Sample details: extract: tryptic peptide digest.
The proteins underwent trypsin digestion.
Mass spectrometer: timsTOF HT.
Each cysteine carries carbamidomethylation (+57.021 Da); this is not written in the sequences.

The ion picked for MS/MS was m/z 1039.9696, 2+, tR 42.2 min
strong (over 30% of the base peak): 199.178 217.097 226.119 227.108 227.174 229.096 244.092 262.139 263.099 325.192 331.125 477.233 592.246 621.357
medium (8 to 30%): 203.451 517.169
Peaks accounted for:
m/z 262.139: y2 +DK
m/z 477.233: y4 +SQ
m/z 592.246: y5 +D
m/z 227.174: b2 +II
m/z 199.178: a2
m/z 244.092: internal QD
m/z 331.125: internal DSQ
Potential peptides:
#1 IINNGHSFNVEFDDSQDK (60%)
Measured neutral mass: 2077.925 Da